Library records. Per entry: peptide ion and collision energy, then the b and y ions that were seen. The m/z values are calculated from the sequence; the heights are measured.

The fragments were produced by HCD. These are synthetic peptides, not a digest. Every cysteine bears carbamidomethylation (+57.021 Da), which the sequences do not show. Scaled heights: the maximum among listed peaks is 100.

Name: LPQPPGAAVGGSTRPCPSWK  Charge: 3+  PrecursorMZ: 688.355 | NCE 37
ion 147.113: 21 "y1"
ion 211.144: 22 "b2"
ion 333.192: 12 "y2"
ion 339.203: 13 "b3"
ion 420.224: 2 "y3"
ion 436.255: 3 "b4"
ion 517.277: 14 "y4"
ion 588.285: 4 "y10++"
ion 616.796: 11 "y11++"
ion 666.330: 10 "y12++"
ion 701.848: 8 "y13++"
ion 732.404: 3 "b8"
ion 737.367: 8 "y14++"
ion 765.878: 17 "y15++"
ion 774.360: 10 "y6"
ion 814.404: 64 "y16++"
ion 862.930: 100 "y17++"
ion 930.461: 3 "y7"
ion 958.975: 2 "b19++"
ion 1118.541: 4 "y9"
ion 1175.563: 7 "y10"
ion 1232.584: 40 "y11"
ion 1331.652: 14 "y12"
ion 1402.690: 8 "y13"
ion 1473.727: 2 "y14"
ion 1530.748: 5 "y15"
ion 1627.801: 8 "y16"

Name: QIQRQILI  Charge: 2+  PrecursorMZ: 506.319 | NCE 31
ion 132.102: 34 "y1"
ion 242.150: 15 "b2"
ion 245.186: 50 "y2"
ion 263.658: 13 "b4++"
ion 327.688: 56 "b5++"
ion 384.230: 24 "b6++"
ion 440.772: 16 "b7++"
ion 526.310: 63 "b4"
ion 642.430: 20 "y5"
ion 654.368: 75 "b5"
ion 767.452: 100 "b6"
ion 770.488: 91 "y6"
ion 880.536: 23 "b7"
ion 883.572: 17 "y7"

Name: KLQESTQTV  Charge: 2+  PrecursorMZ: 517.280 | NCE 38
ion 118.086: 66 "y1"
ion 219.134: 100 "y2"
ion 242.186: 15 "b2"
ion 250.147: 2 "b4++"
ion 347.193: 1 "y3"
ion 370.245: 36 "b3"
ion 458.740: 2 "b8++"
ion 499.287: 31 "b4"
ion 586.320: 21 "b5"
ion 687.367: 32 "b6"
ion 815.426: 24 "b7"
ion 916.473: 3 "b8"

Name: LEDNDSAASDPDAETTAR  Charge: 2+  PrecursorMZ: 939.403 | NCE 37
ion 175.119: 7 "y1"
ion 243.134: 9 "b2"
ion 246.156: 2 "y2"
ion 347.204: 3 "y3"
ion 358.161: 4 "b3"
ion 448.251: 11 "y4"
ion 472.204: 1 "b4"
ion 577.294: 4 "y5"
ion 587.231: 2 "b5"
ion 648.331: 36 "y6"
ion 763.358: 3 "y7"
ion 860.411: 100 "y8"
ion 975.438: 8 "y9"
ion 1062.470: 16 "y10"
ion 1133.507: 18 "y11"
ion 1204.544: 9 "y12"
ion 1291.576: 8 "y13"
ion 1406.603: 2 "y14"

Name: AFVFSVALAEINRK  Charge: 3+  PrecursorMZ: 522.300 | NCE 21
ion 219.113: 29 "b2"
ion 318.181: 7 "b3"
ion 457.775: 1 "y8++"
ion 507.309: 2 "y9++"
ion 550.825: 15 "y10++"
ion 624.359: 66 "y11++"
ion 673.893: 100 "y12++"
ion 730.421: 1 "y6"
ion 747.427: 4 "y13++"

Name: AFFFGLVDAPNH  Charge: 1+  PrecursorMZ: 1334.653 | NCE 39
ion 156.077: 100 "y1"
ion 219.113: 40 "b2"
ion 270.120: 36 "y2"
ion 366.181: 18 "b3"
ion 367.172: 51 "y3"
ion 438.210: 16 "y4"
ion 513.250: 1 "b4"
ion 553.237: 4 "y5"
ion 570.271: 6 "b5"
ion 652.305: 2 "y6"
ion 683.355: 2 "b6"